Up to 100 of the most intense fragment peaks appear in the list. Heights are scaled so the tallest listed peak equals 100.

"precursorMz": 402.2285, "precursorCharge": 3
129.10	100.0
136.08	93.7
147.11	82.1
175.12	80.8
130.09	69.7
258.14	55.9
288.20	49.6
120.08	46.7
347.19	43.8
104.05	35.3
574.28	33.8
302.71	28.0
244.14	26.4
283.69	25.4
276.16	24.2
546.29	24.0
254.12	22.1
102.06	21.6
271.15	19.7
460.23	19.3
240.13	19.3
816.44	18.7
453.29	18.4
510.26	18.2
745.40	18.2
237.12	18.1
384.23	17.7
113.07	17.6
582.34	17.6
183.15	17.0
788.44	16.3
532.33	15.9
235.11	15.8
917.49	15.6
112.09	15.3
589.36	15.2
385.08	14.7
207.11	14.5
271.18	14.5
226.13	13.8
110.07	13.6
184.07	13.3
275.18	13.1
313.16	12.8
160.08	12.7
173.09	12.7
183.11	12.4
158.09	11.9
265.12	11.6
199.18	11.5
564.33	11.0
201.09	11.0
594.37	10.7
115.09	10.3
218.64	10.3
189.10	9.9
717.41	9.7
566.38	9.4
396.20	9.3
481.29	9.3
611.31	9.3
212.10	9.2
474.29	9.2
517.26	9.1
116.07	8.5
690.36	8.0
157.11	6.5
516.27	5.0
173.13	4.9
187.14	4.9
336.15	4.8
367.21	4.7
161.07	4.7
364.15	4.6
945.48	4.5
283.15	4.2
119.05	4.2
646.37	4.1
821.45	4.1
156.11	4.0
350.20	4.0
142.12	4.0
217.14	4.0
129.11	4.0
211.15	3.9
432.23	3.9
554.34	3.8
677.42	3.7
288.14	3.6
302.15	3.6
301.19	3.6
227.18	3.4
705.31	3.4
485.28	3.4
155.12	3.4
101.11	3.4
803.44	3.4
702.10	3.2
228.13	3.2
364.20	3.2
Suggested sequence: LNRPLTYAEK - 0.99
Mods: none | Calculated monoisotopic mass: 1203.6612 Da | Bonds covered: 9 of 9 | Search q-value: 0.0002 | Organism: Neurospora crassa
Peak identities: 101.11 -> K immonium, 102.06 -> E immonium, 112.09 -> R-NH3 immonium, 129.10 -> y(1)-H2O+, 129.11 -> R immonium, 130.09 -> y(1)-NH3+, 136.08 -> Y immonium, 147.11 -> y(1)+, 228.13 -> b(2)+, 258.14 -> y(2)-H2O+, 276.16 -> y(2)+, 336.15 -> TYA internal, 347.19 -> y(3)+, 364.15 -> YAE internal, 367.21 -> b(3)-NH3+, 384.23 -> b(3)+, 453.29 -> a(4)+, 481.29 -> b(4)+, 510.26 -> y(4)+, 546.29 -> y(9)++, 566.38 -> a(5)+, 594.37 -> b(5)+, 611.31 -> y(5)+, 803.44 -> y(7)-H2O+, 821.45 -> y(7)+

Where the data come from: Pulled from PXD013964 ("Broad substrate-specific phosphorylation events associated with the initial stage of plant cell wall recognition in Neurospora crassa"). Sample origin: Neurospora crassa. The peptides result from digestion with trypsin. MS used: Q Exactive.